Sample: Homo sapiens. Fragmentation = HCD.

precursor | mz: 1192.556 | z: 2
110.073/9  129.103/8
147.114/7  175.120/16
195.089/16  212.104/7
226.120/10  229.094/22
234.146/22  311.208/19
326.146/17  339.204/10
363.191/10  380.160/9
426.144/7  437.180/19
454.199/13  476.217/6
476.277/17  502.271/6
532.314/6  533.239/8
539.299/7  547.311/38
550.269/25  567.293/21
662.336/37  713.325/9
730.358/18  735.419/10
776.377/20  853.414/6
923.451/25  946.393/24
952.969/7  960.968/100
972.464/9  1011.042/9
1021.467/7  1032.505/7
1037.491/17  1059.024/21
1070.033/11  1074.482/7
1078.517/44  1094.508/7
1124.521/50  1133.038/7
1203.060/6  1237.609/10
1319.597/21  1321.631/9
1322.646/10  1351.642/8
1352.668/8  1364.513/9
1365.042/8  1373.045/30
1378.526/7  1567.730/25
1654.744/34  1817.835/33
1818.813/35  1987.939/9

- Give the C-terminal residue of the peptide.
  K, that is, lysine.

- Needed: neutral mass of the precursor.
  2383.097 Da, which is the difference m/z − 1.00728 multiplied by 2.

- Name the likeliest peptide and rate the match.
  NNPAGLYSSENISNFNN(+0.98)ALESK [98%]

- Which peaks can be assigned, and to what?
  129.103 is y1-H2O | 147.114 is y1 | 212.104 is internal-NP | 226.120 is internal-PAG | 229.094 is b2 | 234.146 is y2 | 326.146 is b3 | 339.204 is internal-PAGL | 363.191 is y3 | 380.160 is b4-NH3 | 437.180 is b5-NH3 | 454.199 is b5 | 476.277 is y4 | 502.271 is internal-PAGLY | 539.299 is a6 | 547.311 is y5 | 550.269 is b6-NH3 | 567.293 is b6 | 662.336 is y6 | 713.325 is b7-NH3 | 730.358 is b7 | 776.377 is y7 | 923.451 is y8 | 1021.467 is y19-NH3 2+ | 1037.491 is y9 | 1078.517 is y20 2+ | 1124.521 is y10 | 1237.609 is y11 | 1351.642 is y12 | 1567.730 is y14 | 1654.744 is y15 | 1817.835 is y16 | 1987.939 is y18

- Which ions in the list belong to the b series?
  b2, b3, b5, b6 and b7.